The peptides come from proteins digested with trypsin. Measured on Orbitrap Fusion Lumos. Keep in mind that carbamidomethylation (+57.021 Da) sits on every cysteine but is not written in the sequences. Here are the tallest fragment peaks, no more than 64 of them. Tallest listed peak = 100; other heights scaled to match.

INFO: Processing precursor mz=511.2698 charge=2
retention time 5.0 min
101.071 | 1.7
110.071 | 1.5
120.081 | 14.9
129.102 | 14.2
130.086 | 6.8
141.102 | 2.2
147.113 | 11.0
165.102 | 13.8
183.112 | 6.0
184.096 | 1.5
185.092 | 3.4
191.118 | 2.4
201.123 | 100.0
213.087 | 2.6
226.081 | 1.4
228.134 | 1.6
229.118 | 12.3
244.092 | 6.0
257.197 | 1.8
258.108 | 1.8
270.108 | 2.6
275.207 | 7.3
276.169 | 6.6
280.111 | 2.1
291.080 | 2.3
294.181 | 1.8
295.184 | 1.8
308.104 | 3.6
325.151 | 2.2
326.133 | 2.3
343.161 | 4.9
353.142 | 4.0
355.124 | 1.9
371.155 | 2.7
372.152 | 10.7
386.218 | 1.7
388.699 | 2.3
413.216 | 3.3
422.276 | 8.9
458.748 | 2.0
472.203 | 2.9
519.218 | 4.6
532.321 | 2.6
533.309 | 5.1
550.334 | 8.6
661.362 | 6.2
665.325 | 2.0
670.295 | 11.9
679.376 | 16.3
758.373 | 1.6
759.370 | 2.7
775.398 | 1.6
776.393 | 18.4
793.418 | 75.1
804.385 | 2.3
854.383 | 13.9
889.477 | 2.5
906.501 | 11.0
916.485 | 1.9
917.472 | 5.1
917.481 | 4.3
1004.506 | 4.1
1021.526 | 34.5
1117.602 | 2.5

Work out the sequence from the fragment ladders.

For precursor m/z 511.2698 and charge 2+: neutral mass 1020.525 Da.

y fragments, read from the C-terminus, starting with one water and one proton (19.018):
y1 147.113: +128.095 = K
y2 275.207: +128.094 = K
y3 422.276: +147.069 = F
y4 550.334: +128.058 = Q
y5 679.376: +129.042 = E
y6 793.418: +114.042 = N
y7 906.501: +113.083 = L/I
MH+ exceeds the last y ion by 115.03, corresponding to D

Here is the b series, read from the N-terminus and starting from a proton (1.007):
b2 229.118: +228.111 = a gap, perhaps D + L/I, or E + V, or M + P
b3 343.161: +114.043 = N
b4 472.203: +129.042 = E

The peptide matched here is DLNEQFKK; its mass is calculated as 1020.524 Da. The ladders do not distinguish L from I.

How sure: almost certain
Peak labels: 101.07 -> Imm-Q; 120.08 -> Imm-F; 129.10 -> y1-H2O+; 130.09 -> y1-NH3+; 147.11 -> y1+; 201.12 -> a2+; 226.08 -> internal-NE-H2O; 228.13 -> internal-LN; 229.12 -> b2+; 244.09 -> internal-NE; 257.20 -> y2-H2O+; 258.11 -> internal-EQ; 275.21 -> y2+; 276.17 -> internal-FK; 325.15 -> b3-H2O+; 326.13 -> b3-NH3+; 343.16 -> b3+; 372.15 -> internal-NEQ; 388.70 -> y6-NH3++; 422.28 -> y3+; 472.20 -> b4+; 519.22 -> internal-NEQF; 532.32 -> y4-H2O+; 533.31 -> y4-NH3+; 550.33 -> y4+; 661.36 -> y5-H2O+; 679.38 -> y5+; 776.39 -> y6-NH3+; 793.42 -> y6+; 889.48 -> y7-NH3+; 906.50 -> y7+; 1021.53 -> parent+